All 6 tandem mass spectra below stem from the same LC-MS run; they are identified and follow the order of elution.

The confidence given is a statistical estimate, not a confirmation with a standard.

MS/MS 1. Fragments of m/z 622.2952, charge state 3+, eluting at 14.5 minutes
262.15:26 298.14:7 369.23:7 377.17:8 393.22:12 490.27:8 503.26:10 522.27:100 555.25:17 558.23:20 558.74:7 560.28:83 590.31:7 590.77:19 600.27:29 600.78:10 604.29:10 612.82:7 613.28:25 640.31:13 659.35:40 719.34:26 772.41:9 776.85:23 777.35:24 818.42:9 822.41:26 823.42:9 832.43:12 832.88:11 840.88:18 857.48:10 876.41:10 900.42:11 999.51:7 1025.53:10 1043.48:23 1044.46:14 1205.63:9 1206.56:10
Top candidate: LAQDGTVAFGGERDADSR (probable)
Share of listed intensity explained: 24%; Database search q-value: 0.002; Species: Myxococcus xanthus
Assigned peaks: 719.34: y6, 262.15: y2, 777.35: y15^2 13C, 776.85: y15^2, 590.77: y11^2, 840.88: y16^2, 555.25: y10^2, 640.31: y12^2, 876.41: y17^2

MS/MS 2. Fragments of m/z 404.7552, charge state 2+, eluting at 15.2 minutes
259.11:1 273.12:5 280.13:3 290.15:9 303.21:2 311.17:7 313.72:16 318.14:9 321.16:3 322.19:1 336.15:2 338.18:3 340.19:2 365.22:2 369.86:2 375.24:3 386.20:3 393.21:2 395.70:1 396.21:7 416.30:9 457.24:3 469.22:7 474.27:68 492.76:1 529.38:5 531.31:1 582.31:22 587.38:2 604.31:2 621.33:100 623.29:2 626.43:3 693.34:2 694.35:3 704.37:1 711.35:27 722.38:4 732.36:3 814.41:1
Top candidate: (-17.03)-QAPILKR (probable)
Share of listed intensity explained: 12%; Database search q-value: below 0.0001; Species: Myxococcus xanthus
Assigned peaks: 313.72: y5^2, 416.30: y3, 529.38: y4, 280.13: b3, 626.43: y5, 303.21: y2, 393.21: b4, 365.22: a4

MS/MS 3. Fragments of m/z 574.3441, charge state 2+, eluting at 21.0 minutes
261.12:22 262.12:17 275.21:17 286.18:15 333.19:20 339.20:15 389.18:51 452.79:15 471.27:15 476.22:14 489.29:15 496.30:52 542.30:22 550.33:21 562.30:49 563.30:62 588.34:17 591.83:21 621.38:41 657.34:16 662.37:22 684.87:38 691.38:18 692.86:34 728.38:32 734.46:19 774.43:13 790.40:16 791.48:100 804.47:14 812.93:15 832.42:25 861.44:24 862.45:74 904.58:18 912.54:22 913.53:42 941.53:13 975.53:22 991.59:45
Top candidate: GVSLGIAFQKK (confident)
Share of listed intensity explained: 30%; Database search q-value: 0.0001; Species: Myxococcus xanthus
Assigned peaks: 791.48: y7, 496.30: y9^2, 991.59: y9, 621.38: y5, 550.33: y4, 734.46: y6, 904.58: y8, 275.21: y2, 339.20: b4-H2O, 452.79: y8^2

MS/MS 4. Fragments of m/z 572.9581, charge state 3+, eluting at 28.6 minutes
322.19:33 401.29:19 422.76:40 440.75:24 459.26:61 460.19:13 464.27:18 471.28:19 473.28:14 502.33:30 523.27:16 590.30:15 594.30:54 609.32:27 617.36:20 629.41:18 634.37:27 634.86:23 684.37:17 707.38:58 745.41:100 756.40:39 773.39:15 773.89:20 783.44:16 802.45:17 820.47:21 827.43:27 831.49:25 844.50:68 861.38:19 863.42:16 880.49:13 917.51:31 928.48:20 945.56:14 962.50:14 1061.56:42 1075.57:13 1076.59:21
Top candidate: LGNYAAAQTAFGEYLK (probable)
Share of listed intensity explained: 13%; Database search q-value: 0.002; Species: Myxococcus xanthus
Assigned peaks: 756.40: y6, 827.43: y7, 609.32: y5, 773.89: y14^2, 928.48: y8, 590.30: b6

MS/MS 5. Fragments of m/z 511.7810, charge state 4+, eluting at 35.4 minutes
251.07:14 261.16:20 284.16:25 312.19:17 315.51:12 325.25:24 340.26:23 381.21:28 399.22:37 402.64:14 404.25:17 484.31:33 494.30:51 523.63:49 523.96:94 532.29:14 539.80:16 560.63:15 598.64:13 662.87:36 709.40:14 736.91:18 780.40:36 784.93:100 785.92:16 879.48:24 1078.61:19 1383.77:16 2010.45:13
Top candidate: FLSQPFFVAKVFTGKDGR (probable)
Share of listed intensity explained: 39%; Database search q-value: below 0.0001; Species: Myxococcus xanthus
Assigned peaks: 784.93: y14^2, 523.63: y14^3, 662.87: y12^2, 780.40: y7, 879.48: y8, 261.16: b2, 1078.61: y10, 539.80: y10^2, 532.29: y5

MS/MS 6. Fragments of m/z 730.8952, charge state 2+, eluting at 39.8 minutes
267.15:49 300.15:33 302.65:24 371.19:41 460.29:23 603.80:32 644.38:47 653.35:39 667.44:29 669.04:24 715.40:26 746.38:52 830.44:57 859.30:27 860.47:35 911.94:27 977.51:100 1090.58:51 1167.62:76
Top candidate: GLEALFDAGLDAIR (probable)
Share of listed intensity explained: 51%; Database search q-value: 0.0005
Assigned peaks: 977.51: y9, 830.44: y8, 746.38: b7, 1090.58: y10, 644.38: y6, 371.19: b4, 300.15: b3, 715.40: y7

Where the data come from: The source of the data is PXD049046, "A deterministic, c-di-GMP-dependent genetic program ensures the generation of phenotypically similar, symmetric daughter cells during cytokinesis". The specimen is from Myxococcus xanthus. The study asks how the diguanylate cyclase DmxA is recruited to the cell division site in Myxococcus xanthus and how its cytokinesis-timed c-di-GMP burst yields phenotypically similar daughter cells. Proximity labelling with miniTurbo-tagged baits (DmxA, FtsK) versus an sfGFP-miniTurbo control was used in cephalexin-treated cells to find divisome partners. Sample conditions: material: cells; treatment: biotin 100 µM and cephalexin 35 µg/ml; time: 4 h; medium: 1% CTT liquid medium; extract: streptavidin enrichment of biotinylated proteins, on-bead tryptic digest. Proteolytic enzyme: trypsin. Instrument used: Orbitrap Exploris 480. Fragmentation used: HCD.